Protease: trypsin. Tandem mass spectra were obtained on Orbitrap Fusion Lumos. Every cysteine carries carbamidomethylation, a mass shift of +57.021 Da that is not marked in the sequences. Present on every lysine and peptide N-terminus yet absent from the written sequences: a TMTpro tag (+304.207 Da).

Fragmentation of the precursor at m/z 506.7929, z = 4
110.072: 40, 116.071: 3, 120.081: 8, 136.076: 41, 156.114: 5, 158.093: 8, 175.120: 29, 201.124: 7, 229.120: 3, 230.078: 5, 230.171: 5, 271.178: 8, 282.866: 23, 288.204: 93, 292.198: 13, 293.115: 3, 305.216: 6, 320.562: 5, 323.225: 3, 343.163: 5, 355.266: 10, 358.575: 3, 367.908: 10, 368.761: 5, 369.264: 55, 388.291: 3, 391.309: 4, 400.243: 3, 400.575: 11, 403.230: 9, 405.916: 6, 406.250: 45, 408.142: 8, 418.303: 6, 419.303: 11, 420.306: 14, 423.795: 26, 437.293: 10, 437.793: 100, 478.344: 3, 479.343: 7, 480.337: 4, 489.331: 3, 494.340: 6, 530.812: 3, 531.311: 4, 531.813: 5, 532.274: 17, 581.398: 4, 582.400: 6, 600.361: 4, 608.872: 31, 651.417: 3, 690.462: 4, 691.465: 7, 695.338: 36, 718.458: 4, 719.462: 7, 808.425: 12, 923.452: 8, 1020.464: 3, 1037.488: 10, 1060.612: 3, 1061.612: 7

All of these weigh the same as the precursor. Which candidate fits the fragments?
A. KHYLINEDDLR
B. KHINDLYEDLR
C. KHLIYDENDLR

B fits best. Matched fragment ions of the b and y series: 6 for A, 15 for B and 8 for C.

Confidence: near certain
Assignments: Imm-H 110.072; Imm-Y 136.076; y1-NH3 158.093; y1 175.120; internal DL-CO 201.124; internal DL 229.120; internal ND 230.078; y2-NH3 271.178; y2 288.204; b2 3+ 292.198; internal YE 293.115; cleaved tag 305.216; internal IND 343.163; b4 3+ 367.908; b1 2+ 369.264; y3 403.230; b5 3+ 406.250; internal YED 408.142; b2 2+ 437.793; b3 2+ 494.340; y4 532.274; b5-NH3 2+ 600.361; b5 2+ 608.872; y5 695.338; y6 808.425; y7 923.452; y8-NH3 1020.464; y8 1037.488